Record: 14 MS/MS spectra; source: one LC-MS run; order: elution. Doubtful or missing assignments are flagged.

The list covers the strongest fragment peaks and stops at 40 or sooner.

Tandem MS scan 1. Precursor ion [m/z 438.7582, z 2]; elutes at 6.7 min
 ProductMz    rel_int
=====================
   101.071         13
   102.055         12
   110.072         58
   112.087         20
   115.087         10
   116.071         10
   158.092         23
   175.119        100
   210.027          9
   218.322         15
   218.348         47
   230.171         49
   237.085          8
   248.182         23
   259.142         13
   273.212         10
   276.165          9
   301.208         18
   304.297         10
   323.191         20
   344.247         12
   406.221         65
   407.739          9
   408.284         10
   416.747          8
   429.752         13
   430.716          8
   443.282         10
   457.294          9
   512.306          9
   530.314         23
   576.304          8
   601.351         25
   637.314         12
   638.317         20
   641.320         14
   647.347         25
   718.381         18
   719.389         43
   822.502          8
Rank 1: [+229.1629]-AAASATR (almost certain, 98%)
Matched intensity: 40%; Residues whose order the peaks leave open: none
Fragment assignments: 112.087 [imm R-NH3], 158.092 [y1-NH3], 175.119 [y1], 230.171 [whole tag], 259.142 [y2-NH3], 273.212 [a1], 276.165 [y2], 301.208 [b1], 344.247 [a2], 429.752 [prec-H2O++], 443.282 [b3], 512.306 [b4-H2O], 530.314 [b4], 601.351 [b5]

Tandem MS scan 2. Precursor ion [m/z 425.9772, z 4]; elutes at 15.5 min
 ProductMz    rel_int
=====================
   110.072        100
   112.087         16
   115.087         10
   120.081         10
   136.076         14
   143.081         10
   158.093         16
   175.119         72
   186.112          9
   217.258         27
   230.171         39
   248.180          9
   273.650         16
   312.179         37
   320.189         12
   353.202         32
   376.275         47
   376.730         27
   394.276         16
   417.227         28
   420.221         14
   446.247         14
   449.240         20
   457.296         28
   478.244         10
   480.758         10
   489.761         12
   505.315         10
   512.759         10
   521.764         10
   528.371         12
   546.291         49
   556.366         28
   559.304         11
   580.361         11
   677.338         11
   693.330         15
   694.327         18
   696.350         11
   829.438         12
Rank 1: [+229.1629]-LNVHM[+15.9949]DSIPHHR (almost certain, 99%)
Matched intensity: 54%; Residues whose order the peaks leave open: L1-N2, H4-D6
Fragment assignments: 110.072 [imm H], 112.087 [imm R-NH3], 158.093 [y1-NH3], 175.119 [y1], 230.171 [whole tag], 273.650 [y4++], 312.179 [y2], 449.240 [y3], 457.296 [b2], 478.244 [b6++], 512.759 [b7-H2O++], 521.764 [b7++], 528.371 [a3], 546.291 [y4], 556.366 [b3]

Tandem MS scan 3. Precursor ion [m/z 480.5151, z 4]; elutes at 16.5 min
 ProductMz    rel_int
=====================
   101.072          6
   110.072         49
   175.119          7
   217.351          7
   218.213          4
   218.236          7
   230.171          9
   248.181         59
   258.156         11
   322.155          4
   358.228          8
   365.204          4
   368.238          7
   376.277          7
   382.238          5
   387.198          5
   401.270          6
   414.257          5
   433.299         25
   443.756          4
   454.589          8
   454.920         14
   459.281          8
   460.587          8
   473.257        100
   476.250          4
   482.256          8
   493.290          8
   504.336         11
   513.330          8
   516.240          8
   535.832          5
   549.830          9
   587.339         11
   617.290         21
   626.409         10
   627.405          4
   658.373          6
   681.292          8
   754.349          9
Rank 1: [+229.1629]-SAAQAAAQTNSNAAGK[+229.1629] (highly likely, 90%)
Matched intensity: 16%; Residues whose order the peaks leave open: S1-A3, A6-A13
Fragment assignments: 101.072 [imm Q], 230.171 [whole tag], 376.277 [y1], 433.299 [y2], 459.281 [b3], 504.336 [y3], 587.339 [b4], 658.373 [b5]

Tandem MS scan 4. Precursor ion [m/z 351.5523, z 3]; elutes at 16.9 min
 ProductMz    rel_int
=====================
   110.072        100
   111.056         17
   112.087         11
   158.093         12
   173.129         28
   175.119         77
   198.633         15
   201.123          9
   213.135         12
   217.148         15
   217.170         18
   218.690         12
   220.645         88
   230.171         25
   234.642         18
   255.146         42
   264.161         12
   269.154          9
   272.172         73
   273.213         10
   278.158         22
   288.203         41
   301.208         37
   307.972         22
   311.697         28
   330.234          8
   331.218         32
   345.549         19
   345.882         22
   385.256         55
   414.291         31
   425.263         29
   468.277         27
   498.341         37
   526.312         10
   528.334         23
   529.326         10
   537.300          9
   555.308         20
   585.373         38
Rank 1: [+229.1629]-THSIIPR (almost certain, 99%)
Matched intensity: 61%; Residues whose order the peaks leave open: none
Fragment assignments: 110.072 [imm H], 112.087 [imm R-NH3], 158.093 [y1-NH3], 173.129 [SI-CO internal], 175.119 [y1], 201.123 [SI internal], 230.171 [whole tag], 234.642 [b2++], 255.146 [y2-NH3], 269.154 [b3-H2O++], 272.172 [y2], 278.158 [b3++], 331.218 [b1], 345.549 [prec-H2O+++], 345.882 [prec-H2O+++ isotope], 385.256 [y3], 468.277 [b2], 498.341 [y4], 537.300 [b3-H2O], 555.308 [b3], 585.373 [y5]

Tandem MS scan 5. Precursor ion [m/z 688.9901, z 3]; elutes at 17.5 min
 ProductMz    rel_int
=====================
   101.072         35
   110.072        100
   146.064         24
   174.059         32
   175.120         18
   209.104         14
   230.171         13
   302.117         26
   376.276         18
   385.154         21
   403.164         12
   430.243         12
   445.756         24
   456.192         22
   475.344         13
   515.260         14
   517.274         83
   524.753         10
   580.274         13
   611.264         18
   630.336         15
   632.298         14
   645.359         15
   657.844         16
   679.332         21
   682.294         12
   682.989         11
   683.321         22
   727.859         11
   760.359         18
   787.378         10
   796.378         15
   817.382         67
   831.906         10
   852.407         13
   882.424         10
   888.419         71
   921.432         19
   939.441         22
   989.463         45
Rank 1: [+42.0106]-MQTAHAGLSHTAGGADSPTGR (almost certain, 99%)
Matched intensity: 83%; Residues whose order the peaks leave open: G7-L8, G14-A15, P18-G20
Fragment assignments: 101.072 [imm Q], 110.072 [imm H], 146.064 [a1], 174.059 [b1], 175.120 [y1], 209.104 [AH internal], 302.117 [b2], 385.154 [b3-H2O], 403.164 [b3], 430.243 [y4], 456.192 [b4-H2O], 517.274 [y5], 580.274 [b11-H2O++], 611.264 [b5], 632.298 [y6], 682.294 [b6], 682.989 [prec-H2O+++], 683.321 [prec-NH3+++], 727.859 [y16++], 760.359 [y8], 787.378 [y17-H2O++], 796.378 [y17++], 817.382 [y9], 831.906 [y18++], 852.407 [b8], 882.424 [y19++], 888.419 [y10], 921.432 [b9-H2O], 939.441 [b9], 989.463 [y11]

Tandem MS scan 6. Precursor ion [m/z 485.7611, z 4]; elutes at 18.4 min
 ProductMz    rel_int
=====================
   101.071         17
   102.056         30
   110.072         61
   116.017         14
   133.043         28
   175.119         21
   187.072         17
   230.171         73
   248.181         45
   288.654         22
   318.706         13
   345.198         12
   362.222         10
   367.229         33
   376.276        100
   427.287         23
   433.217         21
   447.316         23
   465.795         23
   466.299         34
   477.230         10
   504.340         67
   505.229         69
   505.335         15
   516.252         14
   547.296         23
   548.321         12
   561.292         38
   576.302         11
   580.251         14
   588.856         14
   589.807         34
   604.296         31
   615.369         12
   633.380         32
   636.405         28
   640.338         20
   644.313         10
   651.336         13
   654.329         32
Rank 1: [+229.1629]-DC[+57.0215]VC[+57.0215]K[+229.1629]GEEGAK[+229.1629] (almost certain, 99%)
Matched intensity: 57%; Residues whose order the peaks leave open: none
Fragment assignments: 102.056 [imm E], 133.043 [imm C(cam)], 187.072 [GE internal], 230.171 [whole tag], 345.198 [b1], 376.276 [y1], 447.316 [y2], 477.230 [a2], 504.340 [y3], 505.229 [b2], 561.292 [b5++], 576.302 [a3], 588.856 [y7++], 589.807 [b6++], 604.296 [b3], 615.369 [y4-H2O], 633.380 [y4], 654.329 [b7++]

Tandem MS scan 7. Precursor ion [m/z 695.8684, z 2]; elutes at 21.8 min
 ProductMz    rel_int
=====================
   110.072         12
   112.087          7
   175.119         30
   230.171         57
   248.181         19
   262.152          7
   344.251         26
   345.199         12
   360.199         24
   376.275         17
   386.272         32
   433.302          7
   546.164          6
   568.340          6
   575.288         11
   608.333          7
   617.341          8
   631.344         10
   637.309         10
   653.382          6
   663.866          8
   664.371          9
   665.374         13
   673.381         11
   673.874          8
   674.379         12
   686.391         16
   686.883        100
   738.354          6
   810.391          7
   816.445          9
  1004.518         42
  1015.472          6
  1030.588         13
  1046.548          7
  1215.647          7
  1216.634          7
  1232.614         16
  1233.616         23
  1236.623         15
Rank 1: [+229.1629]-DTEYYNK[+229.1629] (highly likely, 90%)
Matched intensity: 20%; Residues whose order the peaks leave open: T2-E3, Y5-N6
Fragment assignments: 230.171 [whole tag], 345.199 [b1], 376.275 [y1], 575.288 [b3], 653.382 [y3], 738.354 [b4], 816.445 [y4], 1015.472 [b6], 1046.548 [y6]

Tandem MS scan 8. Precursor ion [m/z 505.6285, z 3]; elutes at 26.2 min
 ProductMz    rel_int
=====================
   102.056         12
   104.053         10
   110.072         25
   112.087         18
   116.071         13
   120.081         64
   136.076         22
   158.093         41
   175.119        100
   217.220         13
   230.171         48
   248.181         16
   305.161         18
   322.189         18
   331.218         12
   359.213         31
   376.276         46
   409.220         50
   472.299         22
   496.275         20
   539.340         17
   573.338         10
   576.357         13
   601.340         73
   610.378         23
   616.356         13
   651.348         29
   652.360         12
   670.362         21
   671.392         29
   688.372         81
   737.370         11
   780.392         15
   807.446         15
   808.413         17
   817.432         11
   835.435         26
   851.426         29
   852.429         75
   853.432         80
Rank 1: [+229.1629]-DIVNPHAYK[+229.1629] (more likely than not, 70%)
Fragment assignments: 110.072 [imm H], 136.076 [imm Y], 230.171 [whole tag], 376.276 [y1], 539.340 [y2], 610.378 [y3], 671.392 [b4]

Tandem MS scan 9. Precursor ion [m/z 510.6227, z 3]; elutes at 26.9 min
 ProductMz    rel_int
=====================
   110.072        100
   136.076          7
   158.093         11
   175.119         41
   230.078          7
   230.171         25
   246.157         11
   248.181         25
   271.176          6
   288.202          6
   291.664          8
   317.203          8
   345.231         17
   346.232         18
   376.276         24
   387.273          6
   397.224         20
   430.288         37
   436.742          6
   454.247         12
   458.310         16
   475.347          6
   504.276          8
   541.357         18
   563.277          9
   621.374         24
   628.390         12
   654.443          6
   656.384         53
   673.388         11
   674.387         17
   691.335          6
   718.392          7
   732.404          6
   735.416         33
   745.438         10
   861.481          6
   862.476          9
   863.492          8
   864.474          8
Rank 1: [+229.1629]-TPLLGQQTSEAR (almost certain, 99%)
Matched intensity: 19%; Residues whose order the peaks leave open: T1-L3, G5-Q6, T8-E10
Fragment assignments: 158.093 [y1-NH3], 175.119 [y1], 230.171 [whole tag], 246.157 [y2], 541.357 [b3], 563.277 [y5], 654.443 [b4], 691.335 [y6]

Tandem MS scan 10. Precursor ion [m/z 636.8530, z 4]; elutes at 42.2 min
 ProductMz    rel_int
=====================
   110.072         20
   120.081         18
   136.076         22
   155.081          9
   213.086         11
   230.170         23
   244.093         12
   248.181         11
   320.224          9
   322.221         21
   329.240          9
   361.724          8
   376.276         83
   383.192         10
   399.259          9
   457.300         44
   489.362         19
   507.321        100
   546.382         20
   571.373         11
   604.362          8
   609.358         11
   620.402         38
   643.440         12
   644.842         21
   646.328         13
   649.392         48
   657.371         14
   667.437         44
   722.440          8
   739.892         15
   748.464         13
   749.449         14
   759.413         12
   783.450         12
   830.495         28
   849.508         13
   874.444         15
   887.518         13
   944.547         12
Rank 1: [+229.1629]-QVFPLFHHQDPGDPGPGIK[+229.1629] (highly likely, 90%)
Matched intensity: 38%; Residues whose order the peaks leave open: Q1-V2, P4-D10, P11-D13, P14-G15
Fragment assignments: 110.072 [imm H], 120.081 [imm F], 230.170 [whole tag], 322.221 [y4++], 376.276 [y1], 399.259 [y6++], 457.300 [b2], 489.362 [y2], 546.382 [y3], 604.362 [b3], 643.440 [y4], 739.892 [b10++], 874.444 [b13++], 944.547 [b6-NH3]
Probably co-isolated: [+229.1629]-VQPIYGGTNEIMK[+229.1629] (3+, m/z 636.70): 507.321 [y2], 620.402 [y3], 667.437 [b4], 749.449 [y4], 830.495 [b5], 887.518 [b6]

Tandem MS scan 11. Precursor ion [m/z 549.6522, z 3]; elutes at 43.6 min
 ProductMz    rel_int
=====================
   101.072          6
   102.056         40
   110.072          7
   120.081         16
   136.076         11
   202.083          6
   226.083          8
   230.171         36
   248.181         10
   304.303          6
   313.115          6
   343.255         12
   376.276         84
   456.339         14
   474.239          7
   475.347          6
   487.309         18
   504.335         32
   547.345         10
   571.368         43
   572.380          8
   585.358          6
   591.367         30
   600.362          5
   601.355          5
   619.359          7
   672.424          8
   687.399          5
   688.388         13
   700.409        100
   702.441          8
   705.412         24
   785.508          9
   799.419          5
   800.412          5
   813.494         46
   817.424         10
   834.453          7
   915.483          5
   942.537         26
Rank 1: [+229.1629]-LIDELENSQK[+229.1629] (almost certain, 99%)
Matched intensity: 78%; Residues whose order the peaks leave open: none
Fragment assignments: 101.072 [imm Q], 102.056 [imm E], 202.083 [NS internal], 230.171 [whole tag], 343.255 [b1], 376.276 [y1], 456.339 [b2], 487.309 [y2-NH3], 504.335 [y2], 571.368 [b3], 591.367 [y3], 687.399 [y4-H2O], 688.388 [y4-NH3], 700.409 [b4], 705.412 [y4], 813.494 [b5], 817.424 [y5-NH3], 834.453 [y5], 942.537 [b6]

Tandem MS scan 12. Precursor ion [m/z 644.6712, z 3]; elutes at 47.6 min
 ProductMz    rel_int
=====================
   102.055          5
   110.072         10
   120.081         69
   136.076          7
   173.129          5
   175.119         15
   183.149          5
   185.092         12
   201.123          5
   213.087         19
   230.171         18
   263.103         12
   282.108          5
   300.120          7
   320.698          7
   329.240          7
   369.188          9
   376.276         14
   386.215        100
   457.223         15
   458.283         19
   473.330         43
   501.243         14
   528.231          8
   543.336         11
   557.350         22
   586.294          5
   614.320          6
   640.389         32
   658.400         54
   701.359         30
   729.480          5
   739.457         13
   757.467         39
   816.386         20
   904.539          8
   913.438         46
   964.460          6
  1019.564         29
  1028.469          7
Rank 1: [+229.1629]-VEVTVFDPDSLDPNR (almost certain, 99%)
Matched intensity: 84%; Residues whose order the peaks leave open: S10-L11, P13-N14
Fragment assignments: 102.055 [imm E], 120.081 [imm F], 173.129 [VT-CO internal], 175.119 [y1], 185.092 [DP-CO internal], 201.123 [VT internal], 213.087 [DP internal], 230.171 [whole tag], 263.103 [FD internal], 282.108 [PDS-H2O internal], 300.120 [PDS internal], 329.240 [b1], 369.188 [y3-NH3], 386.215 [y3], 457.223 [y8++], 458.283 [b2], 501.243 [y4], 528.231 [PDSLD internal], 557.350 [b3], 640.389 [b4-H2O], 658.400 [b4], 701.359 [y6], 739.457 [b5-H2O], 757.467 [b5], 816.386 [y7], 904.539 [b6], 913.438 [y8], 1019.564 [b7], 1028.469 [y9]

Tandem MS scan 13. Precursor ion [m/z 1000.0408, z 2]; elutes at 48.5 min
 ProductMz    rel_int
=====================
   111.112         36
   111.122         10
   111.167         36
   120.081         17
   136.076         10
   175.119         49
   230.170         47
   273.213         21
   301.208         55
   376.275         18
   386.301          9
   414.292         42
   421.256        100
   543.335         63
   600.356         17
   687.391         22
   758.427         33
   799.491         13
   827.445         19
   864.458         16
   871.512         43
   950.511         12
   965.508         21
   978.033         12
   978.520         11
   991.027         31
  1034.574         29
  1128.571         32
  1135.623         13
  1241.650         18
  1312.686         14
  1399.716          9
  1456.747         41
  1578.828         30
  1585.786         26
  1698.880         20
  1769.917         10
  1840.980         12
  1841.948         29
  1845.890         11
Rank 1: [+229.1629]-ALEGSALYTGSALDFVR (almost certain, 99%)
Matched intensity: 78%; Residues whose order the peaks leave open: G10-D14, F15-V16
Fragment assignments: 120.081 [imm F], 136.076 [imm Y], 175.119 [y1], 230.170 [whole tag], 273.213 [a1], 301.208 [b1], 386.301 [a2], 414.292 [b2], 421.256 [y3], 543.335 [b3], 600.356 [b4], 687.391 [b5], 758.427 [b6], 864.458 [y8], 871.512 [b7], 965.508 [y9], 991.027 [prec-H2O++], 1034.574 [b8], 1128.571 [y10], 1135.623 [b9], 1241.650 [y11], 1312.686 [y12], 1399.716 [y13], 1456.747 [y14], 1578.828 [b14], 1585.786 [y15], 1698.880 [y16]

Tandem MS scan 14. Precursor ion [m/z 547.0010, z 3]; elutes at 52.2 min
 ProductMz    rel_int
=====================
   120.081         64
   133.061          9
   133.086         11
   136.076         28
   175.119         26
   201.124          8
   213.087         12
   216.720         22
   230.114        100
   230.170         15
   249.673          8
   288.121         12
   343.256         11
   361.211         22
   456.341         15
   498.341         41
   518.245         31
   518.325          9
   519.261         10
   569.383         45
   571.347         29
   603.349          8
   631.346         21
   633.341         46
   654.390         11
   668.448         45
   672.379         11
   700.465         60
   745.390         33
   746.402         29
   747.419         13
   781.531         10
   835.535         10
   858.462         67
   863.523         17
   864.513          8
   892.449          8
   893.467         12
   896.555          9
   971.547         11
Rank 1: [+229.1629]-MPITADLVAPILR (almost certain, 99%)
Matched intensity: 37%; Residues whose order the peaks leave open: P2-I3, T4-A5, P10-L12
Fragment assignments: 175.119 [y1], 230.170 [whole tag], 249.673 [y4++], 288.121 [TAD internal], 361.211 [b1], 498.341 [y4], 569.383 [y5], 571.347 [b3], 654.390 [b4-H2O], 668.448 [y6], 781.531 [y7], 858.462 [b6], 896.555 [y8], 971.547 [b7]

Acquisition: The sample derives from Rattus norvegicus. Conditions of this sample: material: adenohypophysis; multiplexed conditions: negative control and GnRH (gonadorelin) treated. Protease for the digest: trypsin. Instrument used: Q Exactive HF. Fragmentation used: HCD.